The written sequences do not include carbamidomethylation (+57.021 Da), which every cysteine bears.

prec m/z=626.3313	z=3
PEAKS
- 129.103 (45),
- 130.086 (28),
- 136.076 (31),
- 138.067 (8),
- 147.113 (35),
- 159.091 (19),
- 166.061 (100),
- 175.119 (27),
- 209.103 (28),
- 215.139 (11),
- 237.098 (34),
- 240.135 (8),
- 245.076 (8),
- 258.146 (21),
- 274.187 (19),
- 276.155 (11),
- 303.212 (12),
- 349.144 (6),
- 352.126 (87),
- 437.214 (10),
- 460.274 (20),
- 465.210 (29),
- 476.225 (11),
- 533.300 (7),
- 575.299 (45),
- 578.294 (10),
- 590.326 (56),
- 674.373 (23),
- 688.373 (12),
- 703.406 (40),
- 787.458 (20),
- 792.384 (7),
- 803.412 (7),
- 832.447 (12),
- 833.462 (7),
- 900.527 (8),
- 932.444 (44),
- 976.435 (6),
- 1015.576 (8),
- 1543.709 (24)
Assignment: [-17.0265]-QVQHVIDEIELGTEKR [99%]
Modified residues: cyclisation to pyroglutamate on the N-terminus | Molecular formula: C81H133N23O28 | Theoretical neutral mass: 1875.9690 Da | Error: +1.6 ppm | Bond coverage: 11 of 15 | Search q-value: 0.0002 | Measured neutral mass: 1875.972 Da | Order taken from the database: Q1-H4, T13-E14
Peaks accounted for:
- 175.119: y1
- 258.146: y4-H2O(2+)
- 303.212: y2
- 476.225: b4
- 533.300: y4
- 575.299: b5
- 590.326: y5
- 688.373: b6
- 703.406: y6
- 803.412: b7
- 832.447: y7
- 932.444: b8

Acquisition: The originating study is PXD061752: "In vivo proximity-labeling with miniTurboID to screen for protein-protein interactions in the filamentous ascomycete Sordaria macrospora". The sample was obtained from Sordaria macrospora. The sample: material: mycelium, biotin affinity-enriched proteins; medium: Biomalt maize medium. The digest was prepared with trypsin. The measurements were made on Q Exactive HF. These are deconvoluted peaks, so an ion of higher charge, the precursor included, can appear at its 1+ m/z.